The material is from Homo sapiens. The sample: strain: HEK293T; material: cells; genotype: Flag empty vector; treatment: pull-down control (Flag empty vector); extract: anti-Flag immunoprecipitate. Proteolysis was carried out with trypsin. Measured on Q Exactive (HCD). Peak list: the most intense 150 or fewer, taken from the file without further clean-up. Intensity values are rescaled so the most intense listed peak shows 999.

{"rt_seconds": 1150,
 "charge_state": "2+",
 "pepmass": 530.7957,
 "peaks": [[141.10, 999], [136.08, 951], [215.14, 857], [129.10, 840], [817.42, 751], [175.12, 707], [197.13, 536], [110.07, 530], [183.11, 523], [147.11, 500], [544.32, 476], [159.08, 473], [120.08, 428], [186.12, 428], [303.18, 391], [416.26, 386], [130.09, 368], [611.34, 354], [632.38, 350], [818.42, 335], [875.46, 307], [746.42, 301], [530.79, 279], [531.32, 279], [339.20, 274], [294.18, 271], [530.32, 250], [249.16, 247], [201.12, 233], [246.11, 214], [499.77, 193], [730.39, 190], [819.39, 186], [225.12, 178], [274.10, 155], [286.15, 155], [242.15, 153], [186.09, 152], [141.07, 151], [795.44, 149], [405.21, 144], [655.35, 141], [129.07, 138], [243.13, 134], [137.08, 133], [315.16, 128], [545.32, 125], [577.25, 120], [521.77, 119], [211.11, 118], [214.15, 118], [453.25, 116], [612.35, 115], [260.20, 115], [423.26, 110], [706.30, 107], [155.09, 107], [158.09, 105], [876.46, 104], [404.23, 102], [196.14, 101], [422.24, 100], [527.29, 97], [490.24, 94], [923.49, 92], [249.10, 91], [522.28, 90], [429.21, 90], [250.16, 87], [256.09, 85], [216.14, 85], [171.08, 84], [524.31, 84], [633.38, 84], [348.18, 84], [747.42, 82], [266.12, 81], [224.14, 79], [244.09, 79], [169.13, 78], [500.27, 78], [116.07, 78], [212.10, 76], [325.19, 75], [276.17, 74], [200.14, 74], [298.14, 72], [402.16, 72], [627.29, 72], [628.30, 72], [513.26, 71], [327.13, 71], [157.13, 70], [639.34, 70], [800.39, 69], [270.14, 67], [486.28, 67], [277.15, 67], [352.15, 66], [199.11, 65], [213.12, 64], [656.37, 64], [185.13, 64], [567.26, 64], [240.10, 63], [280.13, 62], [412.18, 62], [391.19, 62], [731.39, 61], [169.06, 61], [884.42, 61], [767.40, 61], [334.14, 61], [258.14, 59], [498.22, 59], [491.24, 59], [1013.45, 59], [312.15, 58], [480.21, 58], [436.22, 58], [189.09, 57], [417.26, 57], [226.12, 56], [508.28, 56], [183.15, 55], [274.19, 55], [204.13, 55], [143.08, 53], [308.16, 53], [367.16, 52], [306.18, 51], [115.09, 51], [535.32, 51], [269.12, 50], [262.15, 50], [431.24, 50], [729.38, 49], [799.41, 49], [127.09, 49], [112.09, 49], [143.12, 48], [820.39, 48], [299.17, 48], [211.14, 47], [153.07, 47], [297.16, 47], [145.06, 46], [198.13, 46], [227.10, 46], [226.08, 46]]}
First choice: K(cam)ENPLQFK
Est. probability: 0.50
Alternative assignments: (cam)-KENPLQFK, 0.40
Localization is not certain.
Precursor neutral mass: 1059.577 Da
Ions assigned, assuming the first: y1 at 147.11; y2 at 294.18; y3 at 422.24; y4 at 535.32; y5 at 632.38; y6 at 746.42; y7 at 875.46; b2 at 315.16; b3 at 429.21; b5 at 639.34; b6 at 767.40; y1-H2O at 129.10; y1-NH3 at 130.09; y2-H2O at 276.17; y2-NH3 at 277.15; y3-H2O at 404.23; y3-NH3 at 405.21; b2-NH3 at 298.14; b3-NH3 at 412.18; precursor-NH3(2+) at 522.28; precursor(2+) at 530.79; imm F at 120.08; y5 iso1 at 633.38; y6 iso1 at 747.42; y7 iso1 at 876.46